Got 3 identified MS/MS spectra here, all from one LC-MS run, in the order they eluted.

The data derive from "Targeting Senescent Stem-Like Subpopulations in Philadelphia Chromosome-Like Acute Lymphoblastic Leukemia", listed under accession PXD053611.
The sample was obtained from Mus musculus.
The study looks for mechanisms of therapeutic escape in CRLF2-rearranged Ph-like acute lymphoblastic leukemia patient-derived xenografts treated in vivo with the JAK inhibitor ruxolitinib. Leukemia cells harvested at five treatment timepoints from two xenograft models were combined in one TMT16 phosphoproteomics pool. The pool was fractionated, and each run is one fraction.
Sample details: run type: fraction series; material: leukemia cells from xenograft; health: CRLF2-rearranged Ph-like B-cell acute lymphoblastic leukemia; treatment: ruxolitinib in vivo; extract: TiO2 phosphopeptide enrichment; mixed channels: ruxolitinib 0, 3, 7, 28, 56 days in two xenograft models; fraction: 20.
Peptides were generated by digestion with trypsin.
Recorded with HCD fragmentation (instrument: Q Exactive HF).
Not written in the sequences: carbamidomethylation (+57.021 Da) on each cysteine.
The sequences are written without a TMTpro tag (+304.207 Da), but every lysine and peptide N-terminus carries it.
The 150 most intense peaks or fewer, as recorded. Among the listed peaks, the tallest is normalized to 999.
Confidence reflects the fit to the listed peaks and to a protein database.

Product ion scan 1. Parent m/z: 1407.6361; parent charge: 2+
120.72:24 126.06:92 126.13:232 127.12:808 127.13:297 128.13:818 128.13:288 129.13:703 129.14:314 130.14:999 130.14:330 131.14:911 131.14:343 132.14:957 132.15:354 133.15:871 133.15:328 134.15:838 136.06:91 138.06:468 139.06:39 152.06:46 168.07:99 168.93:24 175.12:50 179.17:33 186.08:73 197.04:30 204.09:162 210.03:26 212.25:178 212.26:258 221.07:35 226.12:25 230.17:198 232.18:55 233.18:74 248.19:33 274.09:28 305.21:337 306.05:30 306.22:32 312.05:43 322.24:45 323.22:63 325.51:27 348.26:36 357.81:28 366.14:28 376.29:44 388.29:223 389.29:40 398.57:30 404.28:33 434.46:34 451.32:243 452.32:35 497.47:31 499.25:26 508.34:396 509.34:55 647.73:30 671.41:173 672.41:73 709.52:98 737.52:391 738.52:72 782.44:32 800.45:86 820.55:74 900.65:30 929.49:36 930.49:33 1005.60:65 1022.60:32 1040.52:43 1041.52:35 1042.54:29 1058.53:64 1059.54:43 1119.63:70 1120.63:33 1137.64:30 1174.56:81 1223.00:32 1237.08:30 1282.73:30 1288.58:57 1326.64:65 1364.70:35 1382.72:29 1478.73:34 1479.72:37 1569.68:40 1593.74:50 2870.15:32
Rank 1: KM[Oxidation]S[Phospho]DDDEDDEEEYGK via the M+1 peak - 99%
Formula: C95[13C]21H181N20[15N]6O49PS | Calculated mass: 2812.2456 Da | Protein: Transcription elongation factor SPT6 (Supt6h, Q62383) | Species: Mus musculus | Neutral mass: 2813.258 Da (M+1 peak) | Residues the ladder does not order: M2-E7
What each peak is: 451.32 y1 | 508.34 y2 | 671.41 y3 | 800.45 y4 | 929.49 y5 | 1058.53 y6 | 1288.58 y8 | 737.52 b1 | 782.44 y4-H2O | 1040.52 y6-H2O | 820.55 b2-CH4SO | 709.52 a1 | 305.21 tag ion | 126.13 reporter ion | 127.12 reporter ion | 127.13 reporter ion | 128.13 reporter ion | 128.13 reporter ion | 129.13 reporter ion | 129.14 reporter ion | 130.14 reporter ion | 130.14 reporter ion | 131.14 reporter ion | 131.14 reporter ion | 132.14 reporter ion | 132.15 reporter ion | 133.15 reporter ion | 133.15 reporter ion | 134.15 reporter ion | 306.22 tag ion iso1 | 452.32 y1 iso1 | 509.34 y2 iso1 | 672.41 y3 iso1 | 738.52 b1 iso1 | 930.49 y5 iso1 | 1041.52 y6-H2O iso1 | 1059.54 y6 iso1

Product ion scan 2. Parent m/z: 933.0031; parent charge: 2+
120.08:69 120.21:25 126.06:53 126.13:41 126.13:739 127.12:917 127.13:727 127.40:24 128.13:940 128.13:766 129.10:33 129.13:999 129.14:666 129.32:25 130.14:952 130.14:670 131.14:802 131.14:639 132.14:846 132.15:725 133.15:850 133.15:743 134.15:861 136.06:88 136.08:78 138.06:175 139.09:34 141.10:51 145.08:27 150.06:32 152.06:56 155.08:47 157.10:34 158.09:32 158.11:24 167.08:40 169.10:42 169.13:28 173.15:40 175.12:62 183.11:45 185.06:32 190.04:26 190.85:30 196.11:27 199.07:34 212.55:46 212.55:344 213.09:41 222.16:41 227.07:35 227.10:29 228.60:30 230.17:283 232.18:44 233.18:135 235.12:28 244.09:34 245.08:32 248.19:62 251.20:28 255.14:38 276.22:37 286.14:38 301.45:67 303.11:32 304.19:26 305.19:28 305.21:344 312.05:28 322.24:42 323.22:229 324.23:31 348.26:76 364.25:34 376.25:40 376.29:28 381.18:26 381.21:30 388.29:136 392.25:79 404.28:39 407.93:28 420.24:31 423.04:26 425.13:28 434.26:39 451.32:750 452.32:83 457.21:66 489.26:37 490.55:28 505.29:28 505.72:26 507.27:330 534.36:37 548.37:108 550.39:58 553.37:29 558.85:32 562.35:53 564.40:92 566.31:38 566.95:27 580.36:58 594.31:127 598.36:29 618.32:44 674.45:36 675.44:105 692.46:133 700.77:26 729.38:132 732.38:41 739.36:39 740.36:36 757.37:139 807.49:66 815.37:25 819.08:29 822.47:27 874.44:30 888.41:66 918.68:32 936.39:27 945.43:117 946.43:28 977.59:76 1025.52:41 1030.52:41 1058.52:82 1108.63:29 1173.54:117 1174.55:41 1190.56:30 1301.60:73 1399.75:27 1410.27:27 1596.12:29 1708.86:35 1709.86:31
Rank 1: SDSYMGLDQIK - 99%
Formula: C69[13C]14H135N15[15N]4O26S | Calculated mass: 1863.9897 Da | Protein: Translocation protein SEC63 homolog (Sec63, Q8VHE0) | Species: Mus musculus | Neutral mass: 1863.992 Da | Residues the ladder does not order: none
What each peak is: 451.32 y1 | 564.40 y2 | 692.46 y3 | 807.49 y4 | 977.59 y6 | 1108.63 y7 | 392.25 b1 | 507.27 b2 | 594.31 b3 | 757.37 b4 | 888.41 b5 | 945.43 b6 | 1058.52 b7 | 1173.54 b8 | 1301.60 b9 | 674.45 y3-H2O | 675.44 y3-NH3 | 489.26 b2-H2O | 739.36 b4-H2O | 364.25 a1 | 566.31 a3 | 729.38 a4 | 1030.52 a7 | 286.14 internal GLD | 136.08 Y immonium | 305.21 tag ion | 126.13 reporter ion | 126.13 reporter ion | 127.12 reporter ion | 127.13 reporter ion | 128.13 reporter ion | 128.13 reporter ion | 129.13 reporter ion | 129.14 reporter ion | 130.14 reporter ion | 130.14 reporter ion | 131.14 reporter ion | 131.14 reporter ion | 132.14 reporter ion | 132.15 reporter ion | 133.15 reporter ion | 133.15 reporter ion | 134.15 reporter ion | 452.32 y1 iso1 | 740.36 b4-H2O iso1 | 946.43 b6 iso1 | 1174.55 b8 iso1

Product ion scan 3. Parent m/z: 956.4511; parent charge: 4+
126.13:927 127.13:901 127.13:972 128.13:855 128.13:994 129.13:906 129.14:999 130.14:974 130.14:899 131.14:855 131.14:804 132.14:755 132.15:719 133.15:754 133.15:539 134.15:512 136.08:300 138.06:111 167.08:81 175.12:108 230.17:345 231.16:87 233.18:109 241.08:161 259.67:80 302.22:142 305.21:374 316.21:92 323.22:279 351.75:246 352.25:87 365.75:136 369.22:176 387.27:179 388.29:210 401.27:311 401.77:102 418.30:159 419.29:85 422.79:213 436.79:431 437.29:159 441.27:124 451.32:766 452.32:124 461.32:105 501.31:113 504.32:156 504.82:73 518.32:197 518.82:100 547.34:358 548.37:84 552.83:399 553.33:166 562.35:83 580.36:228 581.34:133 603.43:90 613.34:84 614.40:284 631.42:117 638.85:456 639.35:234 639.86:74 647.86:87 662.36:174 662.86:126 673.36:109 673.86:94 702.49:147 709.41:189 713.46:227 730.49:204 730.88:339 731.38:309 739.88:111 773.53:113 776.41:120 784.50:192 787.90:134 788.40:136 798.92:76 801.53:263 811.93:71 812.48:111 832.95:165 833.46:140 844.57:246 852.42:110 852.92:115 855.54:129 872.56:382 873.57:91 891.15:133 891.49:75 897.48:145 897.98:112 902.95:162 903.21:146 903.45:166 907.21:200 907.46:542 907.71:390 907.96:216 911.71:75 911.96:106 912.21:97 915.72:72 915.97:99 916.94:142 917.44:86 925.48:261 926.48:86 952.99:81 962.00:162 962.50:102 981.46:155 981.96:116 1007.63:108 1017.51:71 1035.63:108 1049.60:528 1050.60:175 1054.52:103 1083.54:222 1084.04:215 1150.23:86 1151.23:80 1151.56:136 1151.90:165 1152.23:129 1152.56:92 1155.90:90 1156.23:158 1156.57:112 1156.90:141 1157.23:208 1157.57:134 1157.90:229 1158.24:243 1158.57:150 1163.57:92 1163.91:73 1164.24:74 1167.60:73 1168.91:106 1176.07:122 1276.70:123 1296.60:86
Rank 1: RGLVAAYS[Phospho]GDS[Phospho]DNEEELVERLESEEEK via the M+1 peak - 98%
Formula: C142[13C]14H253N37[15N]4O65P2 | Calculated mass: 3820.7579 Da | Protein: RNA-binding protein 5 (Rbm5, Q91YE7) | Species: Mus musculus | Neutral mass: 3821.775 Da (M+1 peak) | Residues the ladder does not order: S8-D12, N13-E14, V18-E19, S23-E24
What each peak is: 451.32 y1 | 580.36 y2 | 709.41 y3 | 925.48 y5 | 1054.52 y6 | 1167.60 y7 | 662.36 y8^2 | 776.41 y10^2 | 832.95 y11^2 | 897.48 y12^2 | 962.00 y13^2 | 1083.54 y15^2 | 461.32 b1 | 231.16 b1^2 | 259.67 b2^2 | 631.42 b3 | 316.21 b3^2 | 730.49 b4 | 365.75 b4^2 | 801.53 b5 | 401.27 b5^2 | 872.56 b6 | 436.79 b6^2 | 1035.63 b7 | 518.32 b7^2 | 562.35 y2-H2O | 952.99 y13-H2O^2 | 1017.51 y14-H2O^2 | 501.31 b2-NH3 | 614.40 b3-NH3 | 713.46 b4-NH3 | 784.50 b5-NH3 | 855.54 b6-NH3 | 552.83 b8-H3PO4^2 | 581.34 b9-H3PO4^2 | 1276.70 b10-H3PO4 | 638.85 b10-H3PO4^2 | 603.43 a3 | 702.49 a4 | 773.53 a5 | 844.57 a6 | 1007.63 a7 | 136.08 Y immonium | 305.21 tag ion | 126.13 reporter ion | 127.13 reporter ion | 127.13 reporter ion | 128.13 reporter ion | 128.13 reporter ion | 129.13 reporter ion | 129.14 reporter ion | 130.14 reporter ion | 130.14 reporter ion | 131.14 reporter ion | 131.14 reporter ion | 132.14 reporter ion | 132.15 reporter ion | 133.15 reporter ion | 133.15 reporter ion | 134.15 reporter ion | 401.77 b5^2 iso1 | 437.29 b6^2 iso1 | 452.32 y1 iso1 | 518.82 b7^2 iso1 | 553.33 b8-H3PO4^2 iso1 | 639.35 b10-H3PO4^2 iso1 | 639.86 b10-H3PO4^2 iso2 | 662.86 y8^2 iso1 | 833.46 y11^2 iso1 | 873.57 b6 iso1 | 897.98 y12^2 iso1 | 926.48 y5 iso1 | 962.50 y13^2 iso1 | 1084.04 y15^2 iso1